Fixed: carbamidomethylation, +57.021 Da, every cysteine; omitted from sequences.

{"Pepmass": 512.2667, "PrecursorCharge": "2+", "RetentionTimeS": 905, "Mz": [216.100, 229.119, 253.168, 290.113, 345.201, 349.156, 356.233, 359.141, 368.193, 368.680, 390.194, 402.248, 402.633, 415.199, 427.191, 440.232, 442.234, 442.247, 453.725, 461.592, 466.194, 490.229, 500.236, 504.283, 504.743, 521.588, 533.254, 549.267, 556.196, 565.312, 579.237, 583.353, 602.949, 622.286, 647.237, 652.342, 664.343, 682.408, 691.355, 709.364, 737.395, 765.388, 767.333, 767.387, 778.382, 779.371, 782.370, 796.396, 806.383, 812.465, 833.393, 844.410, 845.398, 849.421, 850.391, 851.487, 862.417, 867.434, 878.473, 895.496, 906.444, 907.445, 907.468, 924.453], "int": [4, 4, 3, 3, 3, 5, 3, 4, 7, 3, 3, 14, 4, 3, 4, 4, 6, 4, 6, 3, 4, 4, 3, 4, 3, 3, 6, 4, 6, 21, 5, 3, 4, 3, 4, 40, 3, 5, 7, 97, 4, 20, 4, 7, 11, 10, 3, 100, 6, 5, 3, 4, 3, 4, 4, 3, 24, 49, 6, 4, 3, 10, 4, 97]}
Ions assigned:
- 402.248: y3 +INR
- 565.312: y4 +Y
- 652.342: y5 +S
- 709.364: y6 +G
- 796.396: y7 +S
- 867.434: y8 +A
- 924.453: y9 +G
- 622.286: b7
- 849.421: b9 +IN
- 691.355: y6-H2O
- 778.382: y7-H2O
- 779.371: y7-NH3
- 390.194: y7-NH3^2+
- 906.444: y9-H2O
- 453.725: y9-H2O^2+
- 216.100: GAS internal
Ranking:
* VGASGSYINR | 0.99
Calculated monoisotopic mass: 1022.5145 Da | Precursor mass error: +4.2 ppm | Backbone bonds with an ion: 8 of 9 | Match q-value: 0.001 | Observed mass: 1022.519 Da | Order not fixed by the main ion series: I8-N9

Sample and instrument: Source organism: Adineta vaga. Sample details: material: whole animal soluble protein extract. Digestion protease: trypsin. Analysis was carried out on timsTOF Pro.